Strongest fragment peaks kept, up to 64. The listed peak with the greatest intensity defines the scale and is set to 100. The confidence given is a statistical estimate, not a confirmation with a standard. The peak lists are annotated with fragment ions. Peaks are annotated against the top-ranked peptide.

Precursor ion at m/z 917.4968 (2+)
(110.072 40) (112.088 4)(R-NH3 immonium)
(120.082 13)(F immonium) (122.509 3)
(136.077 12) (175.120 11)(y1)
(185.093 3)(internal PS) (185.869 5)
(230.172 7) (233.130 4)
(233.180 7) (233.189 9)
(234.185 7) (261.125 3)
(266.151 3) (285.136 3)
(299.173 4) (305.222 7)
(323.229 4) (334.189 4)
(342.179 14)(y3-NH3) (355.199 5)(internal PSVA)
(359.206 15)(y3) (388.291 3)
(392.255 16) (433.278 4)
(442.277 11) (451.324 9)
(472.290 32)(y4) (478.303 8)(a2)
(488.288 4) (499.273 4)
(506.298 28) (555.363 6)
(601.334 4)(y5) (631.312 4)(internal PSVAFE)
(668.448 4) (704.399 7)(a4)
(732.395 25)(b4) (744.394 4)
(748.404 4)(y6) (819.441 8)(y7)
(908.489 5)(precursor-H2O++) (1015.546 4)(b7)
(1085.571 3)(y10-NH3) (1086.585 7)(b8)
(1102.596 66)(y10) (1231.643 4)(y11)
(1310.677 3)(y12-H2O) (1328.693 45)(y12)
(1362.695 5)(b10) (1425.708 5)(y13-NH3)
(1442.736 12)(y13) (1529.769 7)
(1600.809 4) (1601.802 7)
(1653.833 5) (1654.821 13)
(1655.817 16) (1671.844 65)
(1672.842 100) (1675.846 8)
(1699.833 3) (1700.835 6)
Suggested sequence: (+304.21)-SNPEPSVAFELPSR - 0.99
Modifications: a TMTpro tag on the N-terminus; Chemical formula: C75[13C]7H129N19[15N]2O26; Precursor mass error: +10.8 ppm; Organism: Mus musculus; Observed mass: 1832.979 Da; Order not fixed by the main ion series: P5-V7, P12-S13

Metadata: The sample analysed here came from Mus musculus. The study used XRNAX RNA-protein interactome capture after UV crosslinking of mouse brain homogenates to profile RNA-bound proteins in dysmyelinated (shiverer) brain compared with wild type, alongside whole brain proteomics. Homogenization by cryo-pulverization or Dounce homogenization was also compared. Samples were TMT-multiplexed, so each run holds several conditions. Trizol phase separation; XRNAX interphase extraction after 254 nm UV crosslinking, silica purification, RNase A; trypsin digestion, on-column TMT labelling, high-pH fractionation; nano-LC PepMap C18, Q Exactive HF-X, HCD, data-dependent acquisition. Sample details: material: whole brain. Digestion: trypsin. Acquired on Q Exactive HF-X with HCD.